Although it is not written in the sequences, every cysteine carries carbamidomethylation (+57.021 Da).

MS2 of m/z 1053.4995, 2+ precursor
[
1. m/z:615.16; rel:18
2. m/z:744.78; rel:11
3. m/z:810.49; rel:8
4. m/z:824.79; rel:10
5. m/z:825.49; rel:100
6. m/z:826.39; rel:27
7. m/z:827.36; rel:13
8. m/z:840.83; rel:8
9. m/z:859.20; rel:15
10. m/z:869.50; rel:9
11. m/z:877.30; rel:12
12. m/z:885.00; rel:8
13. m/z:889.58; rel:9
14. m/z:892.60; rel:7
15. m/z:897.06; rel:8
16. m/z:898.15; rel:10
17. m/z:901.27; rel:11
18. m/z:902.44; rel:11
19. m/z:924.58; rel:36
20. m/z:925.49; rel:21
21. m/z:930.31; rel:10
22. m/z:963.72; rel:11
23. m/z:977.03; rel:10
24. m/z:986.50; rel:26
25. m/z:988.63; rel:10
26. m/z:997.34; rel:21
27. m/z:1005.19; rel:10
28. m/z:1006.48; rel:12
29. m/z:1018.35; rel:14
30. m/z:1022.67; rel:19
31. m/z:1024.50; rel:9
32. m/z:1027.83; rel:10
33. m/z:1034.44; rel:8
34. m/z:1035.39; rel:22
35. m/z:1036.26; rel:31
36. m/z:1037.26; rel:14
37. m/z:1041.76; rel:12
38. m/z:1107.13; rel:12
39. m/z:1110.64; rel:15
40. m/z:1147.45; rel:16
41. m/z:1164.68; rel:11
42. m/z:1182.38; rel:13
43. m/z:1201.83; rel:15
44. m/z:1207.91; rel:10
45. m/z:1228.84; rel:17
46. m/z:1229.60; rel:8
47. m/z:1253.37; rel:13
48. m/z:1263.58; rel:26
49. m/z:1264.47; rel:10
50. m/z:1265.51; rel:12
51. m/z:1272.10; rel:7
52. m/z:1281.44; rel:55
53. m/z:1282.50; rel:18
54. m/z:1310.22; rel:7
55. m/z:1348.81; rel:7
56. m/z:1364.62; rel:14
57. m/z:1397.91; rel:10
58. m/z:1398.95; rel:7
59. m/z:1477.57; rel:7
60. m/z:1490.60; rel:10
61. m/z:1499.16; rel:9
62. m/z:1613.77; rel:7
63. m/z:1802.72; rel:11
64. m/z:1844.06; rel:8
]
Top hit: DM(ox)TEDTGTESVVPLPNVSAK 0.90
Modified residues: oxidation on M2
Elemental formula: C87H144N22O36S
Calculated monoisotopic mass: 2104.9834 Da
Precursor error: +0.5 ppm
Intensity explained: 33%
Neutral mass: 2104.984 Da
Labelled peaks: 615.16 y6, 825.49 y8, 826.39 y8 13C, 924.58 y9, 925.49 y9 13C, 1110.64 y11, 1182.38 b11, 1281.44 b12, 1282.50 b12 13C, 1613.77 y16, 1844.06 y18

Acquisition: This sample is of Ceratopteris richardii origin. The sample: run type: fraction series; material: frond extract; extract: native extract, size exclusion chromatography. Enzymatic digestion was performed using trypsin. Spectra were acquired on Orbitrap Fusion. Fragment tolerance: 0.5 m/z.